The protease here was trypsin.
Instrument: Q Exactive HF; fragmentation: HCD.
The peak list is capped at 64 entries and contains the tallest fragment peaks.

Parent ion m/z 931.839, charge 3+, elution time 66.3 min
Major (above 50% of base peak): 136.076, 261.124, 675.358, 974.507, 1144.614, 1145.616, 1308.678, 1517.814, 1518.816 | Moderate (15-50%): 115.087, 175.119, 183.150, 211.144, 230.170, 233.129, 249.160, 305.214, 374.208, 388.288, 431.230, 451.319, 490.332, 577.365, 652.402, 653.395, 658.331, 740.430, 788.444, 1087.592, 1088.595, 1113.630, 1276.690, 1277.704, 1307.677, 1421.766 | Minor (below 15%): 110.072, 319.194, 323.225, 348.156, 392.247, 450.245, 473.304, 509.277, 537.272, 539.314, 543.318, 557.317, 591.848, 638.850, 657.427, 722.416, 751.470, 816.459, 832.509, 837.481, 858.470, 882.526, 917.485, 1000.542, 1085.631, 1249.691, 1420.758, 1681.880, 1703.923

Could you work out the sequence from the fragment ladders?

The precursor has m/z 931.839 and charge 3+, which gives a neutral mass of 2792.495 Da.

Here is the y series, read from the C-terminus and starting from water plus a proton (19.018):
y1 175.119: +156.101 = R
y 450.245: +275.126 = a gap consistent with F + Q
y 675.358: +225.113 = a gap consistent with P + Q
y 788.444: +113.086 = L/I
y 917.485: +129.041 = E
y 974.507: +57.022 = G
y 1087.592: +113.085 = L/I
y 1144.614: +57.022 = G
y 1307.677: +163.063 = Y
y 1420.758: +113.081 = L/I
y 1517.814: +97.056 = P
The gap from the last y ion to the whole peptide (MH+) is 1275.69, which corresponds to an open gap

b ions: N-terminus first, starting mass one proton (1.007):
b 653.395: +652.388 = an open gap
b 740.430: +87.035 = S
b 837.481: +97.051 = P
b 1000.542: +163.061 = Y
b 1113.630: +113.088 = L/I
b 1276.690: +163.060 = Y

These singly charged ions give only part of the sequence: <652.388>SPYLYPLYGLGEL<225.113><275.126>R. Each L may be isoleucine.

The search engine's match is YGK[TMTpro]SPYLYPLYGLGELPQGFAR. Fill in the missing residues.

The gap of 652.388 is YGK[TMTpro], calculated 652.387.
The gap of 225.113 is PQ, calculated 225.111.
The gap of 275.126 is GFA, calculated 275.127.
Its calculated mass is 2792.486 Da, and the precursor gives 2792.495.

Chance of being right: 99%
Assigned peaks:
| m/z | ion |
|---|---|
| 136.076 | imm(Y) |
| 175.119 | y1 |
| 183.150 | PL-CO internal |
| 211.144 | PL internal |
| 233.129 | PY-CO internal |
| 261.124 | PY internal |
| 305.214 | whole tag |
| 348.156 | SPY internal |
| 374.208 | PYL internal |
| 431.230 | PLYG internal |
| 450.245 | y4 |
| 490.332 | GK[TMTpro] internal |
| 537.272 | PYLY internal |
| 557.317 | b7^2 |
| 577.365 | GK[TMTpro]S internal |
| 638.850 | b8^2 |
| 653.395 | b3 |
| 658.331 | y6-NH3 |
| 675.358 | y6 |
| 722.416 | b4-H2O |
| 740.430 | b4 |
| 788.444 | y7 |
| 837.481 | b5 |
| 858.470 | y20^3 |
| 917.485 | y8 |
| 974.507 | y9 |
| 1000.542 | b6 |
| 1085.631 | a7 |
| 1087.592 | y10 |
| 1088.595 | y10 13C |
| 1113.630 | b7 |
| 1144.614 | y11 |
| 1145.616 | y11 13C |
| 1276.690 | b8 |
| 1277.704 | b8 13C |
| 1307.677 | y12 |
| 1420.758 | y13 |
| 1517.814 | y14 |
| 1518.816 | y14 13C |